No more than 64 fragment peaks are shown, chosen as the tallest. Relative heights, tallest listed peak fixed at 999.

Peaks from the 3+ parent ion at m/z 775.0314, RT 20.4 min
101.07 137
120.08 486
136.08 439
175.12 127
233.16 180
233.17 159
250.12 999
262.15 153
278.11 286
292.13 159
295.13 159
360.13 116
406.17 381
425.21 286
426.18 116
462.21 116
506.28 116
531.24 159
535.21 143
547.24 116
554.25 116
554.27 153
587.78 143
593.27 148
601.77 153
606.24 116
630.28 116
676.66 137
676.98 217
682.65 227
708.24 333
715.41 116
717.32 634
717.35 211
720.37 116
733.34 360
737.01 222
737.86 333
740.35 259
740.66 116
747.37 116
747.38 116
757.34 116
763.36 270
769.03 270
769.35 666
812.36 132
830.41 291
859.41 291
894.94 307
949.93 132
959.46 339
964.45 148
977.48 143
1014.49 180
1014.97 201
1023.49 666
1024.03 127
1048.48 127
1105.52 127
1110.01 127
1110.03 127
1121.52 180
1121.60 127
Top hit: NYQEAKDAFLGSFLYEYSR with a sodium ion in place of a proton (+21.982 Da) (unlocalised) - 90%
Observed mass: 2322.072 Da
Explained peaks:
101.07 137 ?
120.08 486 imm F
136.08 439 imm Y
175.12 127 y1
233.16 180 ?
233.17 159 ?
250.12 999 a2
262.15 153 y2
278.11 286 b2
292.13 159 internal YQ
295.13 159 ?
360.13 116 ?
406.17 381 b3
425.21 286 y3
426.18 116 ?
462.21 116 ?
506.28 116 ?
531.24 159 ?
535.21 143 b4
547.24 116 ?
554.25 116 y4
554.27 153 ?
587.78 143 ?
593.27 148 b10-NH3^2+
601.77 153 b10^2+
606.24 116 ?
630.28 116 b11^2+
676.66 137 ?
676.98 217 ?
682.65 227 ?
708.24 333 ?
715.41 116 ?
717.32 634 y5
717.35 211 ?
720.37 116 ?
733.34 360 ?
737.01 222 y18^3+
737.86 333 ?
740.35 259 ?
740.66 116 ?
747.37 116 ?
747.38 116 ?
757.34 116 ?
763.36 270 ?
769.03 270 parent-H2O^3+
769.35 666 parent-NH3^3+
812.36 132 ?
830.41 291 y6
859.41 291 y14^2+
894.94 307 y15^2+
949.93 132 b16^2+
959.46 339 y16^2+
964.45 148 ?
977.48 143 y7
1014.49 180 y17-H2O^2+
1014.97 201 y17-NH3^2+
1023.49 666 y17^2+
1024.03 127 ?
1048.48 127 ?
1105.52 127 ?
1110.01 127 ?
1110.03 127 ?
1121.52 180 y9
1121.60 127 ?

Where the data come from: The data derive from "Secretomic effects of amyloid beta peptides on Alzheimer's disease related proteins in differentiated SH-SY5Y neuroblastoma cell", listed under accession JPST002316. Taxon: Homo sapiens. Sample details: strain: SH-SY5Y; material: culture medium (secretome); differentiation: retinoic acid and BDNF; dose: 100 µg/mL; medium: DMEM with 10% FBS; method: nanoLC ZenoTOF 7600 DDA. Proteolysis was carried out with trypsin. Fragmented by HCD.